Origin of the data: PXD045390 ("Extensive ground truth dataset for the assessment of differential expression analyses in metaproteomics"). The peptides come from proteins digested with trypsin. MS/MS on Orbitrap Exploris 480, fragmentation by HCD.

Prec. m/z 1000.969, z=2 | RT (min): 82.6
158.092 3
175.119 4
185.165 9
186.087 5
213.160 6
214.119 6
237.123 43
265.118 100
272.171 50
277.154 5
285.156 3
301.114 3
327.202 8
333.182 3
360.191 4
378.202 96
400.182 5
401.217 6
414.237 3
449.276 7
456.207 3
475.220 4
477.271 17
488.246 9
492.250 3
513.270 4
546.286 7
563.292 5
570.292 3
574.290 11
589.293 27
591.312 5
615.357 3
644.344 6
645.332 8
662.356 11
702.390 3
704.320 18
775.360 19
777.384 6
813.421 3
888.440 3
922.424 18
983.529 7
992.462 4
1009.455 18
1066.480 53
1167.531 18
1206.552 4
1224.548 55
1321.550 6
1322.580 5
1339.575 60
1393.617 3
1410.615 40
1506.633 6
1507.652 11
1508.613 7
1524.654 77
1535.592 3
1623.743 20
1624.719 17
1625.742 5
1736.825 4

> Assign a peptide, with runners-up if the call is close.
TYLVNADGTGSFADTSEPR (prob. 0.99)

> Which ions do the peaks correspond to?
158.09 -> y_1-NH3; 175.12 -> y_1; 185.17 -> internal-LV-CO; 186.09 -> internal-NA; 213.16 -> internal-LV; 214.12 -> internal-VN; 237.12 -> a_2; 265.12 -> b_2; 272.17 -> y_2; 277.15 -> internal-YL; 285.16 -> internal-VNA; 301.11 -> internal-NAD; 327.20 -> internal-LVN; 360.19 -> b_3-H2O; 378.20 -> b_3; 400.18 -> internal-VNAD; 401.22 -> y_3; 449.28 -> a_4; 477.27 -> b_4; 488.25 -> y_4; 574.29 -> b_5-NH3; 589.29 -> y_5; 591.31 -> b_5; 644.34 -> b_6-H2O; 662.36 -> b_6; 704.32 -> y_6; 775.36 -> y_7; 777.38 -> b_7; 922.42 -> y_8; 992.46 -> b_10; 1009.46 -> y_9; 1066.48 -> y_10; 1167.53 -> y_11; 1224.55 -> y_12; 1339.58 -> y_13; 1410.62 -> y_14; 1506.63 -> y_15-H2O; 1524.65 -> y_15; 1736.83 -> y_17

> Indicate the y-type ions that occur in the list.
y1, y2, y3, y4, y5, y6, y7, y8, y9, y10, y11, y12, y13, y14, y15 and y17.

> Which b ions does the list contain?
b2, b3, b4, b5, b6, b7 and b10.

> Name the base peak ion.
m/z 265.118 is identified as b_2, representing the first 2 residues (TY), charge 1+.

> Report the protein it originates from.
Glycerol trinitrate reductase (RL3432, Q1MDQ7, Rhizobium johnstonii), residues 128 to 146 (not unique: other genes encoding it, 14).